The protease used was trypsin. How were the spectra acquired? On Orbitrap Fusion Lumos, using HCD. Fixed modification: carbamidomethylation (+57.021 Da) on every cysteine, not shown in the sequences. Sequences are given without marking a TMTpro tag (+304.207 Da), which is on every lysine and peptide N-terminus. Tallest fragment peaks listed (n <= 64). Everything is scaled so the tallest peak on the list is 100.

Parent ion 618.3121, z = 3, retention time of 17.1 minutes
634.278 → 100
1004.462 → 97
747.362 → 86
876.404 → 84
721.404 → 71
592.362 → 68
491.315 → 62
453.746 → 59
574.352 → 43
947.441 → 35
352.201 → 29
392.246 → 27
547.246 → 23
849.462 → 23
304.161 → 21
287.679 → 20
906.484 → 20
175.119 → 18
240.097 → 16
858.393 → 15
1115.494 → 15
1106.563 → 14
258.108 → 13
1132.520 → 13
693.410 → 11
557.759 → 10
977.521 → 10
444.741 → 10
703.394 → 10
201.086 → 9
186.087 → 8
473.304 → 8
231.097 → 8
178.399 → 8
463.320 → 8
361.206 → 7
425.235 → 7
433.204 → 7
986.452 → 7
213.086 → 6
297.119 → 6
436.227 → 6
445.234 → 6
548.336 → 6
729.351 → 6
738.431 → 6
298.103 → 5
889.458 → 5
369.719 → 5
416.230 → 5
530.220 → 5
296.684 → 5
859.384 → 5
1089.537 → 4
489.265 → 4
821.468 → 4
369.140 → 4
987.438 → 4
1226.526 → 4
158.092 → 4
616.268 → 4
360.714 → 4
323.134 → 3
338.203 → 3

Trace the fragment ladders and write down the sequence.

The neutral mass of the precursor (m/z 618.3121, 3+) is 1851.914 Da.

Beginning at water plus a proton (19.018), read the y ions from the C-terminus:
y1 175.119: +156.101 = R
y2 304.161: +129.042 = E
y3 433.204: +129.043 = E
y4 547.246: +114.042 = N
y5 634.278: +87.032 = S
y6 747.362: +113.084 = L/I
y7 876.404: +129.042 = E
y8 947.441: +71.037 = A
y9 1004.462: +57.021 = G
y10 1132.520: +128.058 = Q
Remainder from the last y ion to MH+: 720.40 = a stretch of undetermined residues

b ladder as read from the N-terminus, with a proton (1.007) as the base:
b1 392.246: +391.239 = S with the terminal +304.21
b2 491.315: +99.069 = V
b3 592.362: +101.047 = T
b4 721.404: +129.042 = E
b5 849.462: +128.058 = Q
b6 906.484: +57.022 = G
b7 977.521: +71.037 = A
b8 1106.563: +129.042 = E

Answer: the peptide is SVTEQGAELSNEER, with calculated mass 1851.913 Da. The mass differences alone cannot distinguish L from I.

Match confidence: 0.99
Peak labels:
mz,ion
158.092,y1-17
175.119,y1
186.087,internal-QG
201.086,internal-AE
213.086,internal-TE-18
231.097,internal-TE
240.097,internal-EQ-18
258.108,internal-EQ
304.161,y2
392.246,b1
433.204,y3
463.320,a2
473.304,b2-18
491.315,b2
530.220,y4-17
547.246,y4
557.759,y10-18^2
574.352,b3-18
592.362,b3
616.268,y5-18
634.278,y5
693.410,a4
703.394,b4-18
721.404,b4
729.351,y6-18
747.362,y6
821.468,a5
849.462,b5
858.393,y7-18
859.384,y7-17
876.404,y7
889.458,b6-17
906.484,b6
947.441,y8
977.521,b7
986.452,y9-18
987.438,y9-17
1004.462,y9
1089.537,b8-17
1106.563,b8
1115.494,y10-17
1132.520,y10